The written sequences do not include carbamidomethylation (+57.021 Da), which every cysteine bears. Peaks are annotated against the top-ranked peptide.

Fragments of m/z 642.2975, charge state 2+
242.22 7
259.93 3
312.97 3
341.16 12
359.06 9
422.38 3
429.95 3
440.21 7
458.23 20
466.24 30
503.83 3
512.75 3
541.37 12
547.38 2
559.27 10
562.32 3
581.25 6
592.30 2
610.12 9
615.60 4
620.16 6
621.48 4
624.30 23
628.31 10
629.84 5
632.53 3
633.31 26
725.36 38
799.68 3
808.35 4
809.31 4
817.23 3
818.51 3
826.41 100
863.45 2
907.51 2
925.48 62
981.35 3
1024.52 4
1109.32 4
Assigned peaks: 242.22 = b3-H2O, 341.16 = b4-H2O, 359.06 = b4, 440.21 = b5-H2O, 458.23 = b5, 466.24 = y3, 512.75 = y9^2, 541.37 = b6-H2O, 559.27 = b6, 581.25 = y4, 628.31 = b7-H2O, 633.31 = precursor-H2O^2, 725.36 = y6, 808.35 = y7-H2O, 826.41 = y7, 907.51 = y8-H2O, 925.48 = y8, 981.35 = b10, 1024.52 = y9
Possible sequences: {"DGSVVTSGDYQR": "confident, 99%"}
Mods: none; Share of listed intensity explained: 79%; Backbone bonds with an ion: 7 of 11

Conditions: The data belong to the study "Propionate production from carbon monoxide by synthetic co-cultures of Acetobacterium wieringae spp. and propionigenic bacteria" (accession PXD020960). Species listed for the study: Acetobacterium wieringae and Anaerotignum neopropionicum DSM 3847. Conditions of this sample: strain: Acetobacterium wieringae strain JM + Anaerotignum neopropionicum DSM 3847; material: cell pellet; treatment: carbon monoxide with 20 mM acetate; medium: basal medium with 1 mM formate, 0.1 g/L yeast extract, 20 mM acetate, CO/N2/CO2 (50:30:20) headspace; time: day 15; extract: SDS lysate, in-gel trypsin digest; fraction: gel slice 3. The digesting enzyme was trypsin. Mass spectrometer LTQ Orbitrap, fragmentation CID. Fragment m/z values are accurate only to about 0.5.